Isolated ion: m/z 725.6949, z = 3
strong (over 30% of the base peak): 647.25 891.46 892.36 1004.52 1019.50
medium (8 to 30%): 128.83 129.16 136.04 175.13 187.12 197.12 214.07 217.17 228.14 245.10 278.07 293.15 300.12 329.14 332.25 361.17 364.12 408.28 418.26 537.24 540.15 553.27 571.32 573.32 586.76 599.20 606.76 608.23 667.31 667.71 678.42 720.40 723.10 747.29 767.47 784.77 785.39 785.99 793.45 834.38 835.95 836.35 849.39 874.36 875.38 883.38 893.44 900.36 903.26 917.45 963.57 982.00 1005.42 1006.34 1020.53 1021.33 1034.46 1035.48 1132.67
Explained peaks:
- 136.04: immonium Y
- 175.13: y1
- 228.14: b2
- 418.26: y3
- 571.32: y10++
- 586.76: b10++ or b16+++
- 606.76: y11++
- 747.29: y6
- 785.39: y14++
- 834.38: y7
- 835.95: y15++
- 874.36: y8-NH3
- 891.46: y8
- 892.36: y8 iso1
- 917.45: y16++
- 963.57: b8
- 1004.52: y9
- 1005.42: y9 iso1
- 1034.46: b9
- 1035.48: b9 iso1
First choice: KVNYTIEDAHIGSSLEQDR (confident, 99%)
Mods: none | Formula: C92H147N27O34 | Calculated monoisotopic mass: 2174.0604 Da | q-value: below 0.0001 | Source protein: DNA-directed RNA polymerase subunit alpha (rpoA, Q110D1) | Position in protein: 175-193 | Neutral mass: 2174.063 Da

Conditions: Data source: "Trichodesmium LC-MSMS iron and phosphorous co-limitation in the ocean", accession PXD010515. The biological material was derived from Trichodesmium erythraeum IMS101. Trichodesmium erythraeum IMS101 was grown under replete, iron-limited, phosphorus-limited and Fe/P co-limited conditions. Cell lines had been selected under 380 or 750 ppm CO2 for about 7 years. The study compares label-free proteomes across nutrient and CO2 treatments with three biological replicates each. Experimental condition: strain: IMS101. Proteins were digested with trypsin. Run on Orbitrap Fusion. Fragment tolerance: 0.5 m/z.